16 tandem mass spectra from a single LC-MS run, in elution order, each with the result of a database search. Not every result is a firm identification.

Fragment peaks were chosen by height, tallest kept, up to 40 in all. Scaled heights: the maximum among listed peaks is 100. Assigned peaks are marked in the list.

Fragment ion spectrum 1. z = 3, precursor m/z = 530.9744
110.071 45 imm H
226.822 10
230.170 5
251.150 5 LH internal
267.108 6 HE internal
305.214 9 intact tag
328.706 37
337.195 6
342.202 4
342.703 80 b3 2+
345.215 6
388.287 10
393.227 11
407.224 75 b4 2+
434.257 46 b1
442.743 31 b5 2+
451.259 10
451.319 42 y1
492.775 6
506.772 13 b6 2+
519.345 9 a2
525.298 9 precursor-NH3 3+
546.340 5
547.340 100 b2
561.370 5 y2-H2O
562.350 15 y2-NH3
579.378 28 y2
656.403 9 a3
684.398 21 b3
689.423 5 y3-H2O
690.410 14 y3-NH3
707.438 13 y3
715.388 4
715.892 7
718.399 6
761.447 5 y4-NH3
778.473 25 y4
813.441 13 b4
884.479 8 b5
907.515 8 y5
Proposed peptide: (+304.21)-ELHEAQQK(+304.21)
Posterior probability: 99%
Molecular formula: C57[13C]14H117N15[15N]4O21
Observed mass: 1589.901 Da

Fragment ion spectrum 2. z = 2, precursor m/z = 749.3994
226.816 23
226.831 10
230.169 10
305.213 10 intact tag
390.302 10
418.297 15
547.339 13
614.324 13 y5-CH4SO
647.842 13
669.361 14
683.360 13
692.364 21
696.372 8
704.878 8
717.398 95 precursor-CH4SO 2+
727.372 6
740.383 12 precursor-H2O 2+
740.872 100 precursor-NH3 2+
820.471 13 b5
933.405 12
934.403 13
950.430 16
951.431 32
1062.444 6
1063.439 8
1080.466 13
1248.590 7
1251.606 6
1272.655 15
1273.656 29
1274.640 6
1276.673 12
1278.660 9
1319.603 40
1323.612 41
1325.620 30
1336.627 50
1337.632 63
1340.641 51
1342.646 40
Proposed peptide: (+304.21)-SSLIDEM(+15.99)VQR
Posterior probability: 60%
Observed mass: 1496.784 Da

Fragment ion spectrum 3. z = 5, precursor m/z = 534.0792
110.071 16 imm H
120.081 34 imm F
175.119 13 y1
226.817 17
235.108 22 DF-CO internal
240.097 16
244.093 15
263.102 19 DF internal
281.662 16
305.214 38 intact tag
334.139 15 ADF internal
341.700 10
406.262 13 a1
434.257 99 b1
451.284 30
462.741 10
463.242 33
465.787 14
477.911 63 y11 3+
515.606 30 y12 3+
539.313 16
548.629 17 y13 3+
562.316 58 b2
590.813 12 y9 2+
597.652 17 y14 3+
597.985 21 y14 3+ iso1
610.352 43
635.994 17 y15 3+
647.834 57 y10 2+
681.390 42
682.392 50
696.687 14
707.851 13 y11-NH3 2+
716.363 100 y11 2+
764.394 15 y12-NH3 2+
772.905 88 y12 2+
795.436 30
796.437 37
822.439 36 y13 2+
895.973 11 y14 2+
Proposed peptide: (+304.21)-EQQADFVLHNNRDEQHLLR
Posterior probability: 99%
Molecular formula: C108[13C]7H181N35[15N]2O36
Observed mass: 2665.360 Da

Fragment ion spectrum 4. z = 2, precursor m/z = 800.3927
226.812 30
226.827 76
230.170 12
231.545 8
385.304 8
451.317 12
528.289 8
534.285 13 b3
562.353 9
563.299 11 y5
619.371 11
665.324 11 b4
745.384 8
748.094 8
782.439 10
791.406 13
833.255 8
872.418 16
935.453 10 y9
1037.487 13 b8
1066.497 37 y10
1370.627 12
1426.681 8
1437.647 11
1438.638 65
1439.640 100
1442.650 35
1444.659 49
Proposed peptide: (+304.21)-GGDMVGSEVMTGR
Posterior probability: 90%
Molecular formula: C58[13C]7H111N17[15N]2O23S2
Observed mass: 1598.771 Da

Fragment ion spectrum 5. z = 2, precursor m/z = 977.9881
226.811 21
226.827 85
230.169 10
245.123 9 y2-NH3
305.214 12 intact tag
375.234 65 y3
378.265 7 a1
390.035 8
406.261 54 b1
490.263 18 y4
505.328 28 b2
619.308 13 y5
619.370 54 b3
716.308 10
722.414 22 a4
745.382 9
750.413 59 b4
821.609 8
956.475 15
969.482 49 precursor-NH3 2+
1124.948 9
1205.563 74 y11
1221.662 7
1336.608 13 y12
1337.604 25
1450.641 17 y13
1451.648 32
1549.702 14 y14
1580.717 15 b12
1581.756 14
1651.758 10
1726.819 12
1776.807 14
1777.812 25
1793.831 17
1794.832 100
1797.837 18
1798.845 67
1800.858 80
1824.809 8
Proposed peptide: (+304.21)-TVNMPSTATEEDISR
Posterior probability: 99%
Molecular formula: C74[13C]7H136N20[15N]2O31S
Observed mass: 1953.962 Da

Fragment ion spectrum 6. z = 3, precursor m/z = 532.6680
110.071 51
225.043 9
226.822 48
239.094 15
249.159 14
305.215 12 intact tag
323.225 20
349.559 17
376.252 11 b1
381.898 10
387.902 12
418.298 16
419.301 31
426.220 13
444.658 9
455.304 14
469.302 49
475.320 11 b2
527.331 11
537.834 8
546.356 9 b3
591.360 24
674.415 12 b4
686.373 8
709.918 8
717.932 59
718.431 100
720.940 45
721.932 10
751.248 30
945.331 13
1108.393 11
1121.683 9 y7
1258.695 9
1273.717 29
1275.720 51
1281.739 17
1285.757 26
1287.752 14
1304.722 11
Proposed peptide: (+304.21)-AVAQMALK(+304.21)R
Posterior probability: 90%
Molecular formula: C58[13C]14H128N16[15N]4O17S
Observed mass: 1594.982 Da

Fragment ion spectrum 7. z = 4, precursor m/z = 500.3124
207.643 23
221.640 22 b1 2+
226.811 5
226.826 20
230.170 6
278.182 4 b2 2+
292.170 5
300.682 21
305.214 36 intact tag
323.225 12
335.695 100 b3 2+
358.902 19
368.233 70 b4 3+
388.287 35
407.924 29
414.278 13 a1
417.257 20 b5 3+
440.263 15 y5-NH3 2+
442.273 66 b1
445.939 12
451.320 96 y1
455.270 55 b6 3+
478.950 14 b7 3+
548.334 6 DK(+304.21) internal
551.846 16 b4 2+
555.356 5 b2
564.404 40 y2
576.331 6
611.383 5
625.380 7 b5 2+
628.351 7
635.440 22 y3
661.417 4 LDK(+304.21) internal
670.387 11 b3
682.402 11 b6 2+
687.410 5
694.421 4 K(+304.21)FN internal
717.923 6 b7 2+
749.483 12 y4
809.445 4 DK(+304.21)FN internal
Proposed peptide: (+304.21)-HLDK(+304.21)FNALK(+304.21)
Posterior probability: 99%
Molecular formula: C74[13C]21H155N17[15N]6O22
Observed mass: 1997.220 Da

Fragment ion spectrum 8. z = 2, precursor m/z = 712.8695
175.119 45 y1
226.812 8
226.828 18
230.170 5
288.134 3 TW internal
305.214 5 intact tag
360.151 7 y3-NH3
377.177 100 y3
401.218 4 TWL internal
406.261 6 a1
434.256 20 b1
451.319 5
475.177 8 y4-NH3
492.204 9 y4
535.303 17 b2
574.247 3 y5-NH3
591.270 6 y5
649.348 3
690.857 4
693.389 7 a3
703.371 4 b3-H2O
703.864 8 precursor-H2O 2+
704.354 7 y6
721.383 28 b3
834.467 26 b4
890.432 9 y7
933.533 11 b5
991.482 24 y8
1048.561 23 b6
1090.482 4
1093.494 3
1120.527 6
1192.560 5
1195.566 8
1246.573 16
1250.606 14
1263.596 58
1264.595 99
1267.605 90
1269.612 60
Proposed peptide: (+304.21)-ETWLVDSDR
Posterior probability: 99%
Molecular formula: C56[13C]7H98N14[15N]2O21
Observed mass: 1423.724 Da

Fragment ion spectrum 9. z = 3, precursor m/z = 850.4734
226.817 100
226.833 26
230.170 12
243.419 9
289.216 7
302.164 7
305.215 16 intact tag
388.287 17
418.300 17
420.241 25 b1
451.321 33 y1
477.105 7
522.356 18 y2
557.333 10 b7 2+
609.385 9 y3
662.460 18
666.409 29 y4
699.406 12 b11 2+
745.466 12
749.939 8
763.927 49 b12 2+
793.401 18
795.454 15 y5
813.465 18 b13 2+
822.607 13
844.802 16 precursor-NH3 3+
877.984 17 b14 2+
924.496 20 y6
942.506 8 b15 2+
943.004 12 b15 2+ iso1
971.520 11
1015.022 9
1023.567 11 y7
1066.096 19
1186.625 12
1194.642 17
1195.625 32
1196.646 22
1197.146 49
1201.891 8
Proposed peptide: (+304.21)-DERPVLVGGGLEVEEGSAK(+304.21)
Posterior probability: 99%
Molecular formula: C98[13C]14H187N25[15N]4O37
Observed mass: 2548.398 Da

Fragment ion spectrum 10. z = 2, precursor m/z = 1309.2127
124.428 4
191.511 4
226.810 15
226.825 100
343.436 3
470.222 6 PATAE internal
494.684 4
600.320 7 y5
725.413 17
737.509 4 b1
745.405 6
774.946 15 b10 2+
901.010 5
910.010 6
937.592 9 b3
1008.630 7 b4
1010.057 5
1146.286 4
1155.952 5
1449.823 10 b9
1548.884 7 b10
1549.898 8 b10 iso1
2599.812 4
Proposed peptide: (+304.21)-K(+304.21)AEAPSAADVPATAEPIIEE
Posterior probability: 90%
Molecular formula: C103[13C]14H191N23[15N]4O39
Observed mass: 2616.411 Da

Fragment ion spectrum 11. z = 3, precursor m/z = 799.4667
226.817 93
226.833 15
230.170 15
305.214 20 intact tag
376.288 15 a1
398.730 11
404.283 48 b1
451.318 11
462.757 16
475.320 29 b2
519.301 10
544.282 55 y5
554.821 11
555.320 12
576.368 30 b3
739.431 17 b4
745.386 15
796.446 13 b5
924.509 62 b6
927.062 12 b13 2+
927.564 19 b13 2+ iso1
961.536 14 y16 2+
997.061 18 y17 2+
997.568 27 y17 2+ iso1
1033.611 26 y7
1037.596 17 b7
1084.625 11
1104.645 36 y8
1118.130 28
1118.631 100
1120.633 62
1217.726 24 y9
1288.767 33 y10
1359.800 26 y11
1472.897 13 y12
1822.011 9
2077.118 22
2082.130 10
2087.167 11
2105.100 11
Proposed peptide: (+304.21)-VATYGQIAALAGK(+304.21)PQGSR
Posterior probability: 99%
Molecular formula: C94[13C]14H180N26[15N]4O30
Observed mass: 2395.378 Da

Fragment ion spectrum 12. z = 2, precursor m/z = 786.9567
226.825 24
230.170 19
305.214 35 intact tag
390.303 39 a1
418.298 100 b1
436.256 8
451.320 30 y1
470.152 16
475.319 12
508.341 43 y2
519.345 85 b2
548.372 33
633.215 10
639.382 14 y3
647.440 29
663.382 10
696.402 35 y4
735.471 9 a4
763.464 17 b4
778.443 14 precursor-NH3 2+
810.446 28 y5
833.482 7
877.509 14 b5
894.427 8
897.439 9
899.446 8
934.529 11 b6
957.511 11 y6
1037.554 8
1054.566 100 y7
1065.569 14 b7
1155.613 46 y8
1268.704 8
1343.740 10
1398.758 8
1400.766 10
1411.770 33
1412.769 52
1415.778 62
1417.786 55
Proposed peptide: (+304.21)-ITPFNGMGK(+304.21)
Posterior probability: 99%
Molecular formula: C59[13C]14H119N13[15N]4O18S
Observed mass: 1571.899 Da

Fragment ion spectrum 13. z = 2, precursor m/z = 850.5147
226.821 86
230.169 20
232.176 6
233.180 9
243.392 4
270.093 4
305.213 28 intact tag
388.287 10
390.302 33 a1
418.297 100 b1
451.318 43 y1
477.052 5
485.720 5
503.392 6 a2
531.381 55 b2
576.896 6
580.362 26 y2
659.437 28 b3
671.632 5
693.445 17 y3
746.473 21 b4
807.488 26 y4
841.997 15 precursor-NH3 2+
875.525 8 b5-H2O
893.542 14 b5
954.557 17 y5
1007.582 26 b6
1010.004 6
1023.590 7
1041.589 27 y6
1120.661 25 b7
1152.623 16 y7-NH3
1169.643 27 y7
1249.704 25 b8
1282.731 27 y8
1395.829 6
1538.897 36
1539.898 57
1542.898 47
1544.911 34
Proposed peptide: (+304.21)-IIQSFNLEK(+304.21)
Posterior probability: 99%
Molecular formula: C66[13C]14H132N14[15N]4O21
Observed mass: 1699.015 Da

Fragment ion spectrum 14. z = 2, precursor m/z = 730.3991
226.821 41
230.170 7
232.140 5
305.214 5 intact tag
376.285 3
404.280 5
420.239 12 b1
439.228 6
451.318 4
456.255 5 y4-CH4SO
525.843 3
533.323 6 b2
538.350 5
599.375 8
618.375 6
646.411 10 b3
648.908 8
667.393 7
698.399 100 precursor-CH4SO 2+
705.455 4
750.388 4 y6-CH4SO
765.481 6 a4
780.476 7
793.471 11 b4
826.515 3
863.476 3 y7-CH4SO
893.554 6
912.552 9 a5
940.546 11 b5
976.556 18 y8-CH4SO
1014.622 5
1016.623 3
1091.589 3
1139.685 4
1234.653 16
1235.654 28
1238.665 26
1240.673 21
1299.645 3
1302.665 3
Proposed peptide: (+304.21)-DIIFFPTM(+15.99)R
Posterior probability: 90%
Molecular formula: C62[13C]7H107N13[15N]2O17S
Observed mass: 1458.784 Da
Likely co-fragmented peptide: (+304.21)-VVDK(+304.21)FVIIESK(+304.21) [z=3] - y1 451.32, y2 538.35, b3 618.38, y3 667.39, y4 780.48, y5 893.55

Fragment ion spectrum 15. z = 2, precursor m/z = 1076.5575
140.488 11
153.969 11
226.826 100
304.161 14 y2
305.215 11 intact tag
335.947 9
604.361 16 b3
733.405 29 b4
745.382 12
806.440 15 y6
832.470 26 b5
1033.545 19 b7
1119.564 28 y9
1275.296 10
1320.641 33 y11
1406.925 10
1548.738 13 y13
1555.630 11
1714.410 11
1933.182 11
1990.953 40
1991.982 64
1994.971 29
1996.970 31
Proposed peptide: (+304.21)-GLEEVSNPSELFLEER
Posterior probability: 90%
Molecular formula: C88[13C]7H151N21[15N]2O33
Observed mass: 2151.100 Da

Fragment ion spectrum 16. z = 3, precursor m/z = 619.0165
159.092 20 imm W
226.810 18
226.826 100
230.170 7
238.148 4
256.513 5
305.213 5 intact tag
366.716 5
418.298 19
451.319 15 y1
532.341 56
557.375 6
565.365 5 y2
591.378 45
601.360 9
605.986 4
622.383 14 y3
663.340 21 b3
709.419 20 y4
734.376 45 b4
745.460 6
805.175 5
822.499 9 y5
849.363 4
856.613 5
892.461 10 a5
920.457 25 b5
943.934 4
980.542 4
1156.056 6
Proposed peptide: (+304.21)-GWDAWILSGNK(+304.21)
Posterior probability: 99%
Molecular formula: C74[13C]14H133N17[15N]4O22
Observed mass: 1854.028 Da

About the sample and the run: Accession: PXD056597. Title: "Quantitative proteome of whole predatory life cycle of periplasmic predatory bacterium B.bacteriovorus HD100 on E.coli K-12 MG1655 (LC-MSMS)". Sample from Bdellovibrio bacteriovorus HD100. Recorded for this sample: strain: HD100 and K-12 MG1655; material: cell pellet; genotype: wild type; medium: Ca/HEPES buffer. The enzyme used for digestion was trypsin. Mass spectrometer: Orbitrap Fusion Lumos.